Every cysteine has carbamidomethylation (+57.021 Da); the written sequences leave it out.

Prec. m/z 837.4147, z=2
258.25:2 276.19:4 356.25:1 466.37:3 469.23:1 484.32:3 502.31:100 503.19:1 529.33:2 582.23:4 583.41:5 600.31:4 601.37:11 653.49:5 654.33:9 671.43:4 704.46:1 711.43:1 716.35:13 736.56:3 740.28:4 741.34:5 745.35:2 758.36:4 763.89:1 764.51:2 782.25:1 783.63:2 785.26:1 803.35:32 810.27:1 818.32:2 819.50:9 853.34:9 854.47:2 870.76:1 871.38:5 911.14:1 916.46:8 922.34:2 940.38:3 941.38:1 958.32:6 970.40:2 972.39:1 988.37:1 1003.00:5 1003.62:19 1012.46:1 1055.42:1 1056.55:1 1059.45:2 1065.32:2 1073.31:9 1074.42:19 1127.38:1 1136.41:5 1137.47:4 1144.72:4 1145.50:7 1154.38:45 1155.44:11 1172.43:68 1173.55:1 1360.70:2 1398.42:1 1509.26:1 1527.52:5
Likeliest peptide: AIENTAASISDVPEEK
Confidence: 99%
Mods: none; Formula: C70H116N18O29; Calculated monoisotopic mass: 1672.8156 Da; Precursor error: -0.4 ppm; Cleavages seen: 10 of 15
Peak annotations: 276.19 y2 +EK, 601.37 y5 +VPE, 716.35 y6 +D, 803.35 y7 +S, 916.46 y8 +I, 1003.62 y9 +S, 1074.42 y10 +A, 1145.50 y11 +A, 529.33 b5, 600.31 b6 +A, 671.43 b7 +A, 758.36 b8 +S, 871.38 b9 +I, 958.32 b10 +S, 1073.31 b11 +D, 1172.43 b12 +V, 1527.52 b15 +PEE, 258.25 y2-H2O, 484.32 y4-H2O, 582.23 b6-H2O, 654.33 b7-NH3, 740.28 b8-H2O, 741.34 b8-NH3, 853.34 b9-H2O, 940.38 b10-H2O, 1154.38 b12-H2O, 502.31 y4 or y9++, 1173.55 b12 isotope

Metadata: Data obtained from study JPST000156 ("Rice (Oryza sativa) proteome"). The specimen is from Oryza sativa. Recorded for this sample: material: undifferentiated cultured cells; extract: tryptic digest. Digestion enzyme: trypsin. Instrument for these spectra: LTQ Orbitrap. MS2 resolution: low (0.5 m/z tolerance).